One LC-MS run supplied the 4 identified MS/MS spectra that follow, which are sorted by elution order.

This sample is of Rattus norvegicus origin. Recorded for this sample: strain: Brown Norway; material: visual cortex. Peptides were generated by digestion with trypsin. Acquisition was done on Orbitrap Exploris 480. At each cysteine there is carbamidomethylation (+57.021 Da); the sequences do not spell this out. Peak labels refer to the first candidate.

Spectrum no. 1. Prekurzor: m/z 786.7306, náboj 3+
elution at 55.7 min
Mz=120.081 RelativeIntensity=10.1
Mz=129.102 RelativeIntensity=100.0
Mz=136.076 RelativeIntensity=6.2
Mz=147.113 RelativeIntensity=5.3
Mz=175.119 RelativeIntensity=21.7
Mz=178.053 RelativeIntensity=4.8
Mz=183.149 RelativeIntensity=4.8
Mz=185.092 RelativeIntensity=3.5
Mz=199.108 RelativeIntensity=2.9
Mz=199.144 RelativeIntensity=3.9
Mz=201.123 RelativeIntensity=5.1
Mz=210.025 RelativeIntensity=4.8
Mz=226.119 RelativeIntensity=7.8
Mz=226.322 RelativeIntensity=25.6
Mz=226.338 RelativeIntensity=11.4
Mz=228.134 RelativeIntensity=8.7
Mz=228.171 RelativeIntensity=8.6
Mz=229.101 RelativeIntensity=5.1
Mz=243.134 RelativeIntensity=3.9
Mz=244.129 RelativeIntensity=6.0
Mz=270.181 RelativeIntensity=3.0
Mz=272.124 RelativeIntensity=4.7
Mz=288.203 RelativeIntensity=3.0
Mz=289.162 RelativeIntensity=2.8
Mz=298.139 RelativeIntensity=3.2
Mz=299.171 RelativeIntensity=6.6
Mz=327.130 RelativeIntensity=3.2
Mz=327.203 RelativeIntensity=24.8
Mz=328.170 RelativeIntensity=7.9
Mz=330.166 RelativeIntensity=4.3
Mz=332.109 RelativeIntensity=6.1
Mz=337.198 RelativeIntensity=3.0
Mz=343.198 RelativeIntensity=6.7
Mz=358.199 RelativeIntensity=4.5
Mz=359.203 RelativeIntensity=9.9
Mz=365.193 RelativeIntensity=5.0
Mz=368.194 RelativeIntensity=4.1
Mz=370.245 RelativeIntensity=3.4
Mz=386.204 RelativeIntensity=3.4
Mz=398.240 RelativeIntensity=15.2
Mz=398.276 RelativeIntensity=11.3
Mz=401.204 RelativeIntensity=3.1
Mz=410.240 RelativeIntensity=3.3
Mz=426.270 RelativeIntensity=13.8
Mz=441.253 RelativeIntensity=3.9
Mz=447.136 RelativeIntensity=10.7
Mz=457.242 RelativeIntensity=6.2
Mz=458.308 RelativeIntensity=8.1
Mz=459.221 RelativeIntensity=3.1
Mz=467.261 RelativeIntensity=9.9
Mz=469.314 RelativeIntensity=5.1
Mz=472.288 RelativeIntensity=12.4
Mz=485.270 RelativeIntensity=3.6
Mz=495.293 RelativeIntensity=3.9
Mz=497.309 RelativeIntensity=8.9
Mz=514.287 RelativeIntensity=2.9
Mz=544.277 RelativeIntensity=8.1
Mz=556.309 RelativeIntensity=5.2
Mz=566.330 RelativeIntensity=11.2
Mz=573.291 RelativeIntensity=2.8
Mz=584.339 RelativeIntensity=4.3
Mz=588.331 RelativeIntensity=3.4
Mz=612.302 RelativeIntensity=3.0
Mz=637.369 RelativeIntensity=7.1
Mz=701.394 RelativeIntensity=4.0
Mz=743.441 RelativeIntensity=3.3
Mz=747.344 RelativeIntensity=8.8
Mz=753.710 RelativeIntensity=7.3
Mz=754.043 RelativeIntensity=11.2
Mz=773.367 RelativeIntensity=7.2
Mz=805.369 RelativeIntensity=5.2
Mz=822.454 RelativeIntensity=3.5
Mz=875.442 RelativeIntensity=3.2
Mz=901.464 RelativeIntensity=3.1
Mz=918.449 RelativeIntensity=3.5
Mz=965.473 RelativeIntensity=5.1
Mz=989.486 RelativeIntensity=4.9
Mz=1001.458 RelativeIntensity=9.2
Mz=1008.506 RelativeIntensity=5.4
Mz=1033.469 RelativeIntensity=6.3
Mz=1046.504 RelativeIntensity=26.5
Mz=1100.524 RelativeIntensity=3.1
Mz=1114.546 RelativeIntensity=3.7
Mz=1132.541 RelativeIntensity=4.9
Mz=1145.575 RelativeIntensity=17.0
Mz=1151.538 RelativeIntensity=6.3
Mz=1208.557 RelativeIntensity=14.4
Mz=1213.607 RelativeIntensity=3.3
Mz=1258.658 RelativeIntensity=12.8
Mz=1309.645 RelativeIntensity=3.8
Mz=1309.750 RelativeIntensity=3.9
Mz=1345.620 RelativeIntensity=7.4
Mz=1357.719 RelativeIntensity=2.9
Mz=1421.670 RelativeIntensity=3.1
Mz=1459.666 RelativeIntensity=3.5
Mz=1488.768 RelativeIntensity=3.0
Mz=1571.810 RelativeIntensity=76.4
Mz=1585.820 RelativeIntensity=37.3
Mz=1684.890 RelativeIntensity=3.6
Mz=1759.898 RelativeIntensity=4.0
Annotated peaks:
175.119,y1
359.203,y3
472.288,y4
747.344,y6
875.442,y7
989.486,y8
1046.504,y9
1145.575,y10
573.291,y10++
1258.658,y11
1357.719,y12
1488.768,y13
1585.820,y14
1684.890,y15
1008.506,y18++
753.710,y20+++
228.171,b2
343.198,b3
773.367,b7
1001.458,b9
1100.524,b10
1213.607,b11
228.134,y4-NH3++
270.181,internal LVG
328.170,internal VPM
332.109,internal DSE
441.253,internal PMVL
447.136,internal DSED
754.043,y20+++ isotope
Proposed peptide: VKDSEDVPMVLVGNKCDLPSR [99%]

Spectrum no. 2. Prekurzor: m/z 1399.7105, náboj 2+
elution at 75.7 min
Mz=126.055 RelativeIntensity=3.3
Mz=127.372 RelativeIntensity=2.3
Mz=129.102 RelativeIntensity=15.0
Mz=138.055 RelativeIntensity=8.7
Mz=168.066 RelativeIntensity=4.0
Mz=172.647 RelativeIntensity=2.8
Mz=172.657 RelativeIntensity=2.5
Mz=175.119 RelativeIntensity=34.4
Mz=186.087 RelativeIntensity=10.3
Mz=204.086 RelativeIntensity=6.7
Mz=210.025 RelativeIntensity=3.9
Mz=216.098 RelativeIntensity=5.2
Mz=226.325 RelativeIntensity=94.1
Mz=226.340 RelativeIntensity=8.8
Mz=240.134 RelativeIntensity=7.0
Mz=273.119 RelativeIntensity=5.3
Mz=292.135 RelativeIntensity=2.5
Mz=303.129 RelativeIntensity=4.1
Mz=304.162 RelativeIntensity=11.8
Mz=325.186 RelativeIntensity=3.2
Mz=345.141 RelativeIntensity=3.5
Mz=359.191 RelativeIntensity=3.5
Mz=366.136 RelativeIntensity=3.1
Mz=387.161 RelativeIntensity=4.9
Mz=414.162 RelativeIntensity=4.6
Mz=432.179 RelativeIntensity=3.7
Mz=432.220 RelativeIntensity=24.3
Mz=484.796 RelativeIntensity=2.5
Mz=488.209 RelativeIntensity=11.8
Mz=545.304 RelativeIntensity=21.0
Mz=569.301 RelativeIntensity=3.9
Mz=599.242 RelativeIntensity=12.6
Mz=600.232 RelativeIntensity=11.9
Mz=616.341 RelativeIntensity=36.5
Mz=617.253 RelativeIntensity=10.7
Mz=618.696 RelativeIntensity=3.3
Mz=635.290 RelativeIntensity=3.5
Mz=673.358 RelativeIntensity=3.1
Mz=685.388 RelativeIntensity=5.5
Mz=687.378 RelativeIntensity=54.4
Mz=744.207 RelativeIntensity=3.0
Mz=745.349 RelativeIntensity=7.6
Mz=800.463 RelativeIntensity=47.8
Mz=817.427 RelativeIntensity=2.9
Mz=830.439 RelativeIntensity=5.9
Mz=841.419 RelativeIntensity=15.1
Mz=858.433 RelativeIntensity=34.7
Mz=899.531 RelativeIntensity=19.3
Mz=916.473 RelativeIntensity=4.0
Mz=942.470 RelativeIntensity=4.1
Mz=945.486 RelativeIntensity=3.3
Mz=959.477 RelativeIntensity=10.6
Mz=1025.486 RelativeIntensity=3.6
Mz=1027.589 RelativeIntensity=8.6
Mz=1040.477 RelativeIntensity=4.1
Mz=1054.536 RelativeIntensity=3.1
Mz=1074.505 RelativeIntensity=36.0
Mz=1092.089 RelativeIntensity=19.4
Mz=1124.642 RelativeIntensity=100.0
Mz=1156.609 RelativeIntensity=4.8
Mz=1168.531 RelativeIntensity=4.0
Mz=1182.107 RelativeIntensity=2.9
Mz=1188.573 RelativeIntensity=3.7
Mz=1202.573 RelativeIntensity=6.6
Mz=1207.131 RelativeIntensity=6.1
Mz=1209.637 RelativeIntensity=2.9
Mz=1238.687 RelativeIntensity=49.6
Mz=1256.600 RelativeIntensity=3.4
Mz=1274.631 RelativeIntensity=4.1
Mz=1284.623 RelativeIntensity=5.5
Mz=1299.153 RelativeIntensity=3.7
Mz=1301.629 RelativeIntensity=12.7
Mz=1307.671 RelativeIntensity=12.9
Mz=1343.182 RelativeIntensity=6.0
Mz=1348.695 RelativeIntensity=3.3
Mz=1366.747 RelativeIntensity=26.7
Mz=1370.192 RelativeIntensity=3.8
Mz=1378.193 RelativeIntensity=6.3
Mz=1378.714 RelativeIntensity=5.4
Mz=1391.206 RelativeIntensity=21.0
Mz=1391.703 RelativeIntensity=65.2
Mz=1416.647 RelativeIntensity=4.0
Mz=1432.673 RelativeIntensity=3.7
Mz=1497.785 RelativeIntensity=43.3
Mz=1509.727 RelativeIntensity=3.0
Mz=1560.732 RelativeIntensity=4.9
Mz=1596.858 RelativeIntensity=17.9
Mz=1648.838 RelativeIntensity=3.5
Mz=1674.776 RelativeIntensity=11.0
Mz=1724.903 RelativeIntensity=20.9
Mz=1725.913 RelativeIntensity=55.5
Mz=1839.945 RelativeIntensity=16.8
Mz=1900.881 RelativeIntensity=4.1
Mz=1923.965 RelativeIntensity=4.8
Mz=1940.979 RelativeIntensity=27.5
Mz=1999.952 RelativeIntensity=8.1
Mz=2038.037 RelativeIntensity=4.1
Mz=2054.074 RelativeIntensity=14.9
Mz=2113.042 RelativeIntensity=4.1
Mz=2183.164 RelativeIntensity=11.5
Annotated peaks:
175.119,y1
304.162,y2
432.220,y3
545.304,y4
616.341,y5
687.378,y6
800.463,y7
899.531,y8
1027.589,y9
1124.642,y10
1238.687,y11
1366.747,y12
1497.785,y13
1596.858,y14
1724.903,y15
1839.945,y16
1940.979,y17
2054.074,y18
186.087,b2
273.119,b3
387.161,b4
488.209,b5
617.253,b6
745.349,b7
858.433,b8
959.477,b9
1074.505,b10
1202.573,b11
1301.629,b12
1432.673,b13
1560.732,b14
1674.776,b15
1923.965,y17-NH3
599.242,b6-H2O
600.232,b6-NH3
830.439,a8
1391.206,precursor-NH3++
216.098,internal NT
303.129,internal SNT
325.186,internal PQV
345.141,internal NTE
359.191,internal TEK
1391.703,precursor-NH3++ isotope
Proposed peptide: NASNTEKLTDQVMQNPQVLAALQER [99%]

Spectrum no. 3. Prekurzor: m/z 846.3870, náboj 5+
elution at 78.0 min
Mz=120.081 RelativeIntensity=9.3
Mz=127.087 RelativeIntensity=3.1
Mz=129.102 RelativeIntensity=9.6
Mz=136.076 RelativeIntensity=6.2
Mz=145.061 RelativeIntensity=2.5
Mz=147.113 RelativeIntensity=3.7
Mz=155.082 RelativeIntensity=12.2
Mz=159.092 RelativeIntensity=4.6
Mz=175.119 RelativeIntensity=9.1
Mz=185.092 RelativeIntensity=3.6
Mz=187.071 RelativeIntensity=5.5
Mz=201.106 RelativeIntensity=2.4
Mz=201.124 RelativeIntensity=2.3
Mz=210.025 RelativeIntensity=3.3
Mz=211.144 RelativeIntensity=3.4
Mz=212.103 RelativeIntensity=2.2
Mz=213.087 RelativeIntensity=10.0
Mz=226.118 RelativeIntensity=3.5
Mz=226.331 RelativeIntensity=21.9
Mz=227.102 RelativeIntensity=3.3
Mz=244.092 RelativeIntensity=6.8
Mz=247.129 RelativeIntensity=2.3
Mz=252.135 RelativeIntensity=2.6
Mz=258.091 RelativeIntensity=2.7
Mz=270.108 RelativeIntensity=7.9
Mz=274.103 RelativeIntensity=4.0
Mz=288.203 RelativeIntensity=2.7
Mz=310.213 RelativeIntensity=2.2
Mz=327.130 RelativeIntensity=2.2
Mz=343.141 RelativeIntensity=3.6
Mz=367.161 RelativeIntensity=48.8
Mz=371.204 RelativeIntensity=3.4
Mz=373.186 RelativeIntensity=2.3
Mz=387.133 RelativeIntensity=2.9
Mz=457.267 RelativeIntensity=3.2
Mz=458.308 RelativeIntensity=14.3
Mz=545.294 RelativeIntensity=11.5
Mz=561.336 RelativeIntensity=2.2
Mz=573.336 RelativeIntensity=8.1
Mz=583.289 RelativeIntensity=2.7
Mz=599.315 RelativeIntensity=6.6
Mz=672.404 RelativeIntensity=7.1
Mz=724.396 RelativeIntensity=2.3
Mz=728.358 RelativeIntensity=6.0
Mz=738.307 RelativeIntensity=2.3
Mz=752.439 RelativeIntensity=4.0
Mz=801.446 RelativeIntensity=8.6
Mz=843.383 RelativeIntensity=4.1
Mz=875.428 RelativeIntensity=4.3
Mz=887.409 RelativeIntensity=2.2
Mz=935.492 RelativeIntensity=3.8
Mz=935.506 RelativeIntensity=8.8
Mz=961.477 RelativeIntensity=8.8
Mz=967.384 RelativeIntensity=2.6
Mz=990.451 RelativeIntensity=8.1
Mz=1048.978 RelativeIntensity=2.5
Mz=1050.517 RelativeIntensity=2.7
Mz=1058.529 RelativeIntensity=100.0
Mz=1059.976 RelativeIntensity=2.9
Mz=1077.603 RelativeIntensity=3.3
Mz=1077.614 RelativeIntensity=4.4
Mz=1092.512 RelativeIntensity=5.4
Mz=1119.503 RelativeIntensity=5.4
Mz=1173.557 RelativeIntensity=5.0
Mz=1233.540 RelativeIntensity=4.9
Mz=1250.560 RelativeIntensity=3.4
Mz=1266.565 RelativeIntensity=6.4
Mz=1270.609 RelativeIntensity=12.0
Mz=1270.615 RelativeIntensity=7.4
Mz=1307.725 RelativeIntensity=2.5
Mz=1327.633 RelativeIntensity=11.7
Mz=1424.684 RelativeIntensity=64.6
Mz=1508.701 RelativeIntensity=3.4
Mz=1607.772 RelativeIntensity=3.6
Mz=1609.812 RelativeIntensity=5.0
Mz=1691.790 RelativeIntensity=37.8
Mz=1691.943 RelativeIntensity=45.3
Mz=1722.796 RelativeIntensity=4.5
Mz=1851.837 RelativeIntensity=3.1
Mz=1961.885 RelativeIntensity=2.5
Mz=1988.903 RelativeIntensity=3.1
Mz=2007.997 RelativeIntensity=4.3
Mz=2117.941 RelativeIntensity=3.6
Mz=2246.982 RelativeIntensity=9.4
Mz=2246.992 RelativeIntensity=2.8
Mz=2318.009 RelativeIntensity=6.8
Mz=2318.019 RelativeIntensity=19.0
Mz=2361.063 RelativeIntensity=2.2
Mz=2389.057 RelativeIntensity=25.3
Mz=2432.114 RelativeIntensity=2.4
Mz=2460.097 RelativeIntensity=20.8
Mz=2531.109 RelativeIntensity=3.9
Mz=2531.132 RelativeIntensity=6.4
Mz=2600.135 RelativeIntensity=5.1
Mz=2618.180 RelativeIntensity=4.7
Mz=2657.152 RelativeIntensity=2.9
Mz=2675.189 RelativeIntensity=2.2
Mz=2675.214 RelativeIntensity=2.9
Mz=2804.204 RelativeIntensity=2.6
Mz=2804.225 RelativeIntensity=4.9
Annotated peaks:
175.119,y1
288.203,y2
458.308,y4
573.336,y5
672.404,y6
801.446,y7
961.477,y8
1058.529,y9
1173.557,y10
1270.609,y11
1327.633,y12
1424.684,y13
371.204,b3
599.315,b5
728.358,b6
875.428,b7
990.451,b8
1119.503,b9
1233.540,b10
1508.701,b12
1607.772,b13
1722.796,b14
1851.837,b15
1988.903,b16
2117.941,b17
2246.982,b18
2318.019,b19
2389.057,b20
2460.097,b21
2531.132,b22
2618.180,b23
2675.189,b24
2804.225,b25
120.081,b2-NH3++
2600.135,b23-H2O
2361.063,a20
2432.114,a21
127.087,internal PG-CO
145.061,internal SG
155.082,internal PG
185.092,internal PD-CO
187.071,internal GE
213.087,internal PD
227.102,internal EP
244.092,internal EN
252.135,internal PGP
258.091,internal PC
270.108,internal GPD
274.103,internal SGE
367.161,internal PGPD
387.133,internal PCE
Proposed peptide: RVDIDEFDENKFVDEHEEAAAASGEPGPDPCEVDGLLR [99%]

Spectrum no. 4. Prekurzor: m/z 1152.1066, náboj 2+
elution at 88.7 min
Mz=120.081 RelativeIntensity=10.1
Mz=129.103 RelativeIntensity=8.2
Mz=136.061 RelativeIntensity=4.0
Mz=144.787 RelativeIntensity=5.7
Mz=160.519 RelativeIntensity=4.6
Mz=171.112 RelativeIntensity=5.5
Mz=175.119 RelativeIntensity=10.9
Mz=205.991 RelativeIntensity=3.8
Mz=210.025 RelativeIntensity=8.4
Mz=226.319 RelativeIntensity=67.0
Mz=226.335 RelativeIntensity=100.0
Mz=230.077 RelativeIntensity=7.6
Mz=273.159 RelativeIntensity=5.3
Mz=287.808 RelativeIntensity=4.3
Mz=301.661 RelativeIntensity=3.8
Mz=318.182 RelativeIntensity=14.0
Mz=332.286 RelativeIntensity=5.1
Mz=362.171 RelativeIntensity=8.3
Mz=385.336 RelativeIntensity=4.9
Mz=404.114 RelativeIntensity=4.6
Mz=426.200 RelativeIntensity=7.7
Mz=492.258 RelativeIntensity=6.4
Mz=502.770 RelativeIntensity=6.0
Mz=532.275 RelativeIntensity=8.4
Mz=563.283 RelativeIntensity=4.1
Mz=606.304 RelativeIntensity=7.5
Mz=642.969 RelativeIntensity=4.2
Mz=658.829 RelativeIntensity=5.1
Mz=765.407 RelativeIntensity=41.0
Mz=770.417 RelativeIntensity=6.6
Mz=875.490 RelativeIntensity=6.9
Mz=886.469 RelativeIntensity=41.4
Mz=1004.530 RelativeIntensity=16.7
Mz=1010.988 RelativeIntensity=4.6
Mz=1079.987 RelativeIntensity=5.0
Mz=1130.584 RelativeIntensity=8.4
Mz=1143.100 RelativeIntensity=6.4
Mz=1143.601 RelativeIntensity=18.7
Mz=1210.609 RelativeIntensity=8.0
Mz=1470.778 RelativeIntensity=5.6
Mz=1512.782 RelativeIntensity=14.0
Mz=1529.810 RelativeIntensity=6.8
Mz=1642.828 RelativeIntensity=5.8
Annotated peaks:
175.119,y1
492.258,y4
606.304,y5
875.490,y7
1004.530,y8
1529.810,y13
765.407,y13++
886.469,y15++
171.112,b2
318.182,b3
532.275,b5
1512.782,y13-NH3
1143.100,precursor-H2O++
1143.601,precursor-NH3++
362.171,internal FVD
120.081,F immonium
Proposed peptide: AVFVDLEPTVIDEIRNGPYR [90%]